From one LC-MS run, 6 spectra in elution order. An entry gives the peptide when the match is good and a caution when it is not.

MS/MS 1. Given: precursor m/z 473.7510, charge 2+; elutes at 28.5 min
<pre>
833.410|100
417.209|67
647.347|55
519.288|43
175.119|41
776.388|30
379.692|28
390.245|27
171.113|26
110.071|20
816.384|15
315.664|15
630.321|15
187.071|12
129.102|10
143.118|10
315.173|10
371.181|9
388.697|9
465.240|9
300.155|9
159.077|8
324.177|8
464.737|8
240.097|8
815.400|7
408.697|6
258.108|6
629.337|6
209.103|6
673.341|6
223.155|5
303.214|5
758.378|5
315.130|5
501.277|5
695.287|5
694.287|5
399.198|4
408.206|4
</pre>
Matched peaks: 175.119 y1 +R, 303.214 y2 +K, 390.245 y3 +S, 519.288 y4 +E, 647.347 y5 +Q, 324.177 y5^2, 776.388 y6 +E, 388.697 y6^2, 833.410 y7 +G, 417.209 y7^2, 171.113 b2 +LG, 300.155 b3 +E, 501.277 y4-18, 629.337 y5-18, 630.321 y5-17, 315.173 y5-18^2, 315.664 y5-17^2, 758.378 y6-18, 379.692 y6-18^2, 815.400 y7-18, 816.384 y7-17, 408.206 y7-18^2, 408.697 y7-17^2, 143.118 a2, 465.240 precursor-17^2, 159.077 GE-28 internal, 187.071 GE internal, 240.097 EQ-18 internal, 258.108 EQ internal, 315.130 GEQ internal
Proposed sequence: LGEQESKR
Reliability: high
PTMs: none; Mass error: -0.5 ppm; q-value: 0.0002; Protein: Importin subunit alpha-7 (Kpna6, O35345); Organism: Mus musculus; Order not shown by the fragments: none

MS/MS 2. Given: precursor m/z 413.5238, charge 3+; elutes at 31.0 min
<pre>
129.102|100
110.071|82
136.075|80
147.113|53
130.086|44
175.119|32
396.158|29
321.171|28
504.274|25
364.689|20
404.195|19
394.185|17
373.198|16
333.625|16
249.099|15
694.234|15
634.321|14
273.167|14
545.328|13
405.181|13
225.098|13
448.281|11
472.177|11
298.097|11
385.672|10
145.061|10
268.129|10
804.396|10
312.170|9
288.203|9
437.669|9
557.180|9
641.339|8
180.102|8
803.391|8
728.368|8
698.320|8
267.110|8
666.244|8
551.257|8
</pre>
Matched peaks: 147.113 y1 +K, 448.281 y4 +TSI, 545.328 y5 +P, 273.167 y5^2, 145.061 b2 +SG, 557.180 b5 +DHC(+57.02), 694.234 b6 +H, 129.102 y1-18, 130.086 y1-17, 437.669 b8-18^2, 666.244 a6, 110.071 imm(H)
Proposed sequence: SGDHC(+57.02)HPTSIK
Reliability: high
PTMs: carbamidomethylation on C5; Mass error: -1.1 ppm; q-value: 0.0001; Protein: Transcription factor 20 (Tcf20, Q9EPQ8); Organism: Mus musculus; Order not shown by the fragments: S1-G2, D3-C5, T8-I10

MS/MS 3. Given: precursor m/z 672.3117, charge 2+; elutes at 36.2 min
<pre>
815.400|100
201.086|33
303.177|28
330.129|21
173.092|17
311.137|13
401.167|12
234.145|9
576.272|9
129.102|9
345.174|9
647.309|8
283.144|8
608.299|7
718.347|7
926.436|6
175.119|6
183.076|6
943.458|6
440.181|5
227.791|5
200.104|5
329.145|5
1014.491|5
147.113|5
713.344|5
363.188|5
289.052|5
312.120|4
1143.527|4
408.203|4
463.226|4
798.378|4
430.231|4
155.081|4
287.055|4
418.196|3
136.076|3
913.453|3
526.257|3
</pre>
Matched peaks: 175.119 y1 +R, 303.177 y2 +Q, 576.272 y5 +GTD, 647.309 y6 +A, 718.347 y7 +A, 815.400 y8 +P, 408.203 y8^2, 943.458 y9 +Q, 1014.491 y10 +A, 1143.527 y11 +E, 201.086 b2 +AE, 330.129 b3 +E, 401.167 b4 +A, 798.378 y8-17, 463.226 y9-18^2, 183.076 b2-18, 312.120 b3-18, 173.092 a2, 200.104 AQ internal, 311.137 EAQ-18 internal, 329.145 EAQ internal
Proposed sequence: AEEAQPAAGTDQR
Reliability: high
PTMs: none; Mass error: -1.8 ppm; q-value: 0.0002; Protein: RRM domain-containing protein (Hnrnpll, Q3UXJ3); Organism: Mus musculus; Order not shown by the fragments: A1-E2, G9-D11

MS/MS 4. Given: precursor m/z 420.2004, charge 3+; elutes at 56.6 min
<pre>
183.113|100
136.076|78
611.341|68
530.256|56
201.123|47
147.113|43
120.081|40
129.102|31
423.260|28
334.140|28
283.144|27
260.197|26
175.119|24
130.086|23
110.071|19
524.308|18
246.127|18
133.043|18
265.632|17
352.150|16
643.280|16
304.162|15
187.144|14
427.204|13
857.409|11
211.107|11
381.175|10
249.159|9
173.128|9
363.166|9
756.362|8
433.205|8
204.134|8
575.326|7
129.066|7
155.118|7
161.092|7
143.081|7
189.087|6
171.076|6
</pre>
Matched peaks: 175.119 y1 +R, 427.204 y3 +HD, 643.280 y5 +TD, 756.362 y6 +L, 857.409 y7 +T, 129.066 b2 +GA, 110.071 imm(H), 133.043 imm(C(cam))
Proposed sequence: GAC(+57.02)LTLTDHDR
Reliability: fairly high
PTMs: carbamidomethylation on C3; Mass error: +1.7 ppm; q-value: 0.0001; Protein: Trafficking protein particle complex 8 (Trappc8, A0A286YCX6); Organism: Mus musculus; Order not shown by the fragments: G1-A2, C3-L4, T7-D8, H9-D10

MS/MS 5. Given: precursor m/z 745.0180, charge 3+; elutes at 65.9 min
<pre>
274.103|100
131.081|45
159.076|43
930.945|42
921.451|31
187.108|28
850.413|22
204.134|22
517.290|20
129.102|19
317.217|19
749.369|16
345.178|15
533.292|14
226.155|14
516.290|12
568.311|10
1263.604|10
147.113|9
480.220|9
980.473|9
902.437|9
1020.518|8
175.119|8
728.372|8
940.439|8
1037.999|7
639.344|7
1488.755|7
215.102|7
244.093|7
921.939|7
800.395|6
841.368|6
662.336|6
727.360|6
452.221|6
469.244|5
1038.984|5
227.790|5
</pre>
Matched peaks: 147.113 y1 +K, 204.134 y2 +G, 317.217 y3 +L, 533.292 y5 +SE, 662.336 y6 +E, 749.369 y7 +S, 850.413 y8 +T, 921.451 y9 +A, 1020.518 y10 +V, 1263.604 y12 +DQ, 1488.755 y14 +PK, 902.437 y17^2 +GEE, 930.945 y18^2 +G, 980.473 y19^2 +V, 1037.999 y20^2 +D, 159.076 b2 +SA, 274.103 b3 +D, 129.102 y1-18, 187.108 y2-17, 452.221 y9-18^2, 800.395 y15-18^2, 921.939 y18-18^2, 131.081 a2, 215.102 DV internal, 226.155 PK internal, 244.093 DQ internal, 469.244 PKDQ internal, 568.311 PKDQV internal, 639.344 PKDQVA internal
Proposed sequence: SADVGGEEPKDQVATSESELGK
Reliability: high
PTMs: none; Mass error: -3.2 ppm; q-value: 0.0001; Protein: Nuclear autoantigenic sperm protein (Nasp, Q99MD9); Organism: Mus musculus; Order not shown by the fragments: S1-A2, G6-E8, P9-K10, D11-Q12, S18-E19

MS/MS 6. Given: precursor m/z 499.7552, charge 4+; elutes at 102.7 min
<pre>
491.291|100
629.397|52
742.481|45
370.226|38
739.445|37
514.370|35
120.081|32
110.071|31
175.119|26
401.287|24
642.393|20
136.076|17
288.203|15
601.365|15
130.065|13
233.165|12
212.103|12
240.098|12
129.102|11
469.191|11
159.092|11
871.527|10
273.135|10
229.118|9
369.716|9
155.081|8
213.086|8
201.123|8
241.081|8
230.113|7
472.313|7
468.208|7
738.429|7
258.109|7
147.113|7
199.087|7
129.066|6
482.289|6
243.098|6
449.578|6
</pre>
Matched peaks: 175.119 y1 +R, 601.365 y5, 738.429 y6 +H, 369.716 y6^2, 449.578 y12^3, 273.135 a2, 110.071 imm(H), 136.076 imm(Y), 159.092 imm(W)
Proposed sequence: NWVYSHDGVSLHELLAR
Reliability: medium

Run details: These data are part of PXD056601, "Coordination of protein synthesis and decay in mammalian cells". Sample: Mus musculus. FASP digestion (TCEP reduction, iodoacetamide alkylation, trypsin/LysC), C18 StageTip desalting; nanoLC on 50 cm C18 column, 150 min gradient, Orbitrap Exploris 480, data-dependent HCD acquisition, label-free quantification. Cleavage enzyme: trypsin. Acquired on Orbitrap Exploris 480 with HCD.